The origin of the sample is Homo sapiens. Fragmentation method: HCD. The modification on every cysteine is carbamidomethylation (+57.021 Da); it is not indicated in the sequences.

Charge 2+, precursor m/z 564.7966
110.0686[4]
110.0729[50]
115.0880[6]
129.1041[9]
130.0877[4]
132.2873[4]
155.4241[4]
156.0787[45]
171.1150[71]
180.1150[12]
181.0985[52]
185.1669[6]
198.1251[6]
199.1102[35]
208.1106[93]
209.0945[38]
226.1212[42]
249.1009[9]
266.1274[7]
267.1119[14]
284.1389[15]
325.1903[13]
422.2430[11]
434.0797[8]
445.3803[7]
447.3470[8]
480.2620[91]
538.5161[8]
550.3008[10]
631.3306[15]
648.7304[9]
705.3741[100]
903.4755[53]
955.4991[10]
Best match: QPPTPQPVQH (99%)
Elemental formula: C50H77N15O15
Calculated monoisotopic mass: 1127.5724 Da
Precursor mass error: +5.6 ppm
Cleavages seen: 5 of 9
Protein's organism: Homo sapiens
Observed mass: 1127.579 Da
Order not fixed by the main ion series: Q1-P2, P3-T4, P5-Q6, P7-V8
Annotation: 110.0729 imm H; 156.0787 y1; 171.1150 internal PT-CO; 181.0985 internal PT-H2O; 198.1251 a2; 199.1102 internal PT; 208.1106 b2-H2O; 209.0945 b2-NH3; 226.1212 b2; 266.1274 y2-H2O; 267.1119 y2-NH3; 284.1389 y2; 325.1903 internal QPV; 422.2430 internal PQPV; 480.2620 y4; 550.3008 internal PQPVQ; 631.3306 b6-H2O; 705.3741 y6; 903.4755 y8